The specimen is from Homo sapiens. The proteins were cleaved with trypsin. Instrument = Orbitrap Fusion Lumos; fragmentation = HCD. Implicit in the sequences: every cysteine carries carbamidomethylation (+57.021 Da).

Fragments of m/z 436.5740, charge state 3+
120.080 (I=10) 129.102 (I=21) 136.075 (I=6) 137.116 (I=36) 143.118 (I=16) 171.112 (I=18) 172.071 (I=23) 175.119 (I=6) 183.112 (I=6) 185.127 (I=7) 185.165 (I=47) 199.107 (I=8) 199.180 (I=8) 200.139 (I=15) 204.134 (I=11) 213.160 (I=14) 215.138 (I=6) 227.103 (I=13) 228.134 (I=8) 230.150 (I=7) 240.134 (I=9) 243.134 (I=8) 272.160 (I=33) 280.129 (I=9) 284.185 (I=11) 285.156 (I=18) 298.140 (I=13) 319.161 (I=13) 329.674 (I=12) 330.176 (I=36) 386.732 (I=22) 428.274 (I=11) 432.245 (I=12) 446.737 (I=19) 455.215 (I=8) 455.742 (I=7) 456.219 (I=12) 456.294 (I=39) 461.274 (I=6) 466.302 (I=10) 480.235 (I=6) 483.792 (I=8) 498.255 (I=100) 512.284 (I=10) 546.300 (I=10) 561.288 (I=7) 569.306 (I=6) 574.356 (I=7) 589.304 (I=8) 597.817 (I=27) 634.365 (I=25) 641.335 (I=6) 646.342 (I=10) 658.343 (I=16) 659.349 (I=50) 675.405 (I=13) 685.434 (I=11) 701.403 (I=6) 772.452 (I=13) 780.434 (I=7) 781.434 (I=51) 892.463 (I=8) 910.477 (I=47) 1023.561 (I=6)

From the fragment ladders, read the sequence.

The precursor is at m/z 436.5740, its charge is 3+, and its neutral mass is 1306.700 Da.

The y ions, taken from the C-terminus, build up from water plus a proton (19.018):
y1 185.127: +166.109 = R(+10.01)
y2 272.160: +87.033 = S
y4 498.255: +226.095 = tentatively E + P, order unknown
y5 634.365: +136.110 = K(+8.01)
y6 781.434: +147.069 = F
y7 910.477: +129.043 = E
y8 1023.561: +113.084 = L/I
Subtract the last y ion from the whole peptide (MH+): 284.15 = tentatively F + H, or Q + R, order unknown

Stepping through the b ions from the N-terminus, beginning from a proton (1.007):
b2 171.112: +170.105 = tentatively A + V, or G + L/I, order unknown
b3 285.156: +114.044 = N

The steps fix [170.105 Da]NLEFK[Label:13C(6)15N(2)][226.095 Da]SR[Label:13C(6)15N(4)], where a mass stands for residues that they leave open. L is written for L/I.

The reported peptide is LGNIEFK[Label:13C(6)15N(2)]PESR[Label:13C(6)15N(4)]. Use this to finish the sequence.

Gap 170.105 -> LG (170.106)
Gap 226.095 -> PE (226.095)
The whole peptide comes to 1306.700 Da, against 1306.700 measured.

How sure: 0.99
Fragment ions:
imm(F) 120.080
a2 143.118
b2 171.112
int. GN 172.071
y1 185.127
int. PE-CO 199.107
int. NI-CO 200.139
int. IE-CO 215.138
int. PE 227.103
int. NI 228.134
int. IE 243.134
y2 272.160
int. FK[Label:13C(6)15N(2)] 284.185
b3 285.156
y7-H2O++ 446.737
y7++ 455.742
y4 498.255
y8++ 512.284
y9++ 569.306
y10-NH3++ 589.304
y10++ 597.817
y5 634.365
y6 781.434
y7-H2O 892.463
y7 910.477
y8 1023.561